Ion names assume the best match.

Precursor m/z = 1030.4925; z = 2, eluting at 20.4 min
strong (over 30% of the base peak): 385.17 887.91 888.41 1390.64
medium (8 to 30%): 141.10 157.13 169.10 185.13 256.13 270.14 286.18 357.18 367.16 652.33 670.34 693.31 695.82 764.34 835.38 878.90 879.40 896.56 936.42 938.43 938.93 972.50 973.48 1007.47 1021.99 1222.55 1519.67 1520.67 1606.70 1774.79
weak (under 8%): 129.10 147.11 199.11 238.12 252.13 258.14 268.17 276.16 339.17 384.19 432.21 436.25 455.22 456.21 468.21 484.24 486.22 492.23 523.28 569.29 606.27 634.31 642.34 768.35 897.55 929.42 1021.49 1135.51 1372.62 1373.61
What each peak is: 147.11 (y1 +K) | 276.16 (y2 +E) | 492.23 (y4 +SE) | 606.27 (y5 +N) | 693.31 (y6 +S) | 764.34 (y7 +A) | 835.38 (y8 +A) | 936.42 (y9 +T) | 1007.47 (y10 +A) | 1135.51 (y11 +Q) | 1222.55 (y12 +S) | 1390.64 (y14 +PA) | 695.82 (y14++) | 1519.67 (y15 +E) | 1774.79 (y18 +PAS) | 887.91 (y18++) | 938.43 (y19++ +T) | 185.13 (b2 +AL) | 286.18 (b3 +T) | 670.34 (b7) | 129.10 (y1-H2O) | 258.14 (y2-H2O) | 1373.61 (y14-NH3) | 878.90 (y18-H2O++) | 879.40 (y18-NH3++) | 929.42 (y19-H2O++) | 268.17 (b3-H2O) | 436.25 (b5-H2O) | 523.28 (b6-H2O) | 652.33 (b7-H2O) | 157.13 (a2) | 642.34 (a7) | 1021.49 (precursor-H2O++) | 141.10 (internal PA-CO) | 169.10 (internal PA) | 199.11 (internal TP) | 238.12 (internal PAS-H2O) | 252.13 (internal TPA-H2O) | 256.13 (internal PAS) | 270.14 (internal TPA) | 357.18 (internal TPAS) | 384.19 (internal PASQ) | 385.17 (internal PASE) | 455.22 (internal PASQA) | 888.41 (y18++ M+1) | 938.93 (y19++ M+1) | 1021.99 (precursor-H2O++ M+1) | 1520.67 (y15 M+1)
Interpretation: ALTPASEPASQATAASNSEEK
Confidence: very strong
Monoisotopic mass: 2058.9706 Da | Precursor error: -0.1 ppm | Intensity explained: 85% | Protein match: PHD and RING finger domain-containing protein 1 (PHRF1, Q9P1Y6) | Protein's organism: Homo sapiens | Measured neutral mass: 2058.970 Da | Residues the ladder does not order: A1-L2, P4-S6, P8-A9, S18-E19

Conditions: The sample originates from Homo sapiens. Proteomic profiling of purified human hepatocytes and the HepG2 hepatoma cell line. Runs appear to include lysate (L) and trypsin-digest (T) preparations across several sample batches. Sample details: method: Q Exactive, LC-MS/MS. How were the ions fragmented? By HCD.